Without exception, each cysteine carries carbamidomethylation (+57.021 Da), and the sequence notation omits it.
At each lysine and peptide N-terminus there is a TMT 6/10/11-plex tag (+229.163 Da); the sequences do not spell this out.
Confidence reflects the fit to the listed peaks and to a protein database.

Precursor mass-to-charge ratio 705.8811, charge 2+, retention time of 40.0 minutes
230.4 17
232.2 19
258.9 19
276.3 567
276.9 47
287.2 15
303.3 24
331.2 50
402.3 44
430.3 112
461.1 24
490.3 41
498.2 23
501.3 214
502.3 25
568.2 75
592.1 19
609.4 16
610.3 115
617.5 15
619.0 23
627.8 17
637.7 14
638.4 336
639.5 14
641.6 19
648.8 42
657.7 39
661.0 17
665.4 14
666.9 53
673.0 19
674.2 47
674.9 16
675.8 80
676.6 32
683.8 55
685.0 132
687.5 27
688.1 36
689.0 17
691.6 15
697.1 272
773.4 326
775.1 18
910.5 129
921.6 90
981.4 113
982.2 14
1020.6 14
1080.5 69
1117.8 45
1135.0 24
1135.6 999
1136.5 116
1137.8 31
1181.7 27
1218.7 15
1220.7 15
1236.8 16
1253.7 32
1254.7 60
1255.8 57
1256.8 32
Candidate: TVAHPGEVDTR
Confidence: 0.99
PTMs: only the fixed ones
Precursor error: +0.8 ppm
Explained intensity: 73%
Cleavages seen: 7 of 10
From protein: Farnesyl pyrophosphate synthase (PAPYR_1930, A0ABQ8URN1)
Species: Paratrimastix pyriformis
Residues whose order the peaks leave open: P5-E7, T10-R11
Fragment matches: {"276.3": "y2", "490.3": "y4", "773.4": "y7", "910.5": "y8", "981.4": "y9", "1080.5": "y10", "331.2": "b1", "430.3": "b2", "501.3": "b3", "638.4": "b4", "921.6": "b7", "1020.6": "b8", "1135.6": "b9", "303.3": "a1", "402.3": "a2", "610.3": "a4 or b10-H2O++", "697.1": "precursor-H2O++", "502.3": "b3 isotope", "639.5": "b4 isotope", "1136.5": "b9 isotope"}

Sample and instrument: The biological material was derived from Paratrimastix pyriformis. Recorded for this sample: material: cells; tmt channels: differential centrifugation subcellular fractions (LOPIT). Protein cleavage by trypsin. Fragmentation was carried out by CID, with Orbitrap Fusion as the instrument. Fragment tolerance: 0.5 m/z.